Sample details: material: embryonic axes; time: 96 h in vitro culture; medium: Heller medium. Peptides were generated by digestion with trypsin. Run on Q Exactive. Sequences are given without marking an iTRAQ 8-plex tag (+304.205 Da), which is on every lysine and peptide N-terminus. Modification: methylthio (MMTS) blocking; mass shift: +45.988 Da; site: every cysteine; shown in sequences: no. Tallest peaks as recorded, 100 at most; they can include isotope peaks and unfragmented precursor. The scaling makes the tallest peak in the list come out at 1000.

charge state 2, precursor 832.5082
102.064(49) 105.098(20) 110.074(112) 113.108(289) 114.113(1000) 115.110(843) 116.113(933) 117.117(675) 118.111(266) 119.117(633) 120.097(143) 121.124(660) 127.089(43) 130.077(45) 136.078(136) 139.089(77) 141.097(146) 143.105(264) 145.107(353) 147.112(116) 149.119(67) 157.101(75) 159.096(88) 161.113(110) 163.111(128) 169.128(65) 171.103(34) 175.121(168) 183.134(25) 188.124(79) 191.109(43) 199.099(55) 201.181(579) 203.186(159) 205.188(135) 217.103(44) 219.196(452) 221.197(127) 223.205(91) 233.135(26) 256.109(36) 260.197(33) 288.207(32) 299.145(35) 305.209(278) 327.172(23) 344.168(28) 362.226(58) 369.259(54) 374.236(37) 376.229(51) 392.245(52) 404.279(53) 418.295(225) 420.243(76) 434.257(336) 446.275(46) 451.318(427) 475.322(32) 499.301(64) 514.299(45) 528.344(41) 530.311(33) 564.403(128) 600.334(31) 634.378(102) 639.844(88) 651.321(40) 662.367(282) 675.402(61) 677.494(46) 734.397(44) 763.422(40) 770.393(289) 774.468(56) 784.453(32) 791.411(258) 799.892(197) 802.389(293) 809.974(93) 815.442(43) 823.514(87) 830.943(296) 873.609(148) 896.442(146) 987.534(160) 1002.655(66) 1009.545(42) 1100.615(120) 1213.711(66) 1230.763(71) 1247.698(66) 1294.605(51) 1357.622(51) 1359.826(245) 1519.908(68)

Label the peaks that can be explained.
451.318,y(1) +K
564.403,y(2) +L
677.494,y(3) +I
873.609,y(5) +PV
1002.655,y(6) +E
1230.763,y(8) +LD
434.257,b(1) +E
662.367,b(3) +LD
791.411,b(4) +E
987.534,b(6) +PV
1100.615,b(7) +I
1213.711,b(8) +L
634.378,a(3)
113.108,reporter
114.113,reporter
115.110,reporter
116.113,reporter
117.117,reporter
118.111,reporter
119.117,reporter

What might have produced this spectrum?
ELDEPVILK (99%)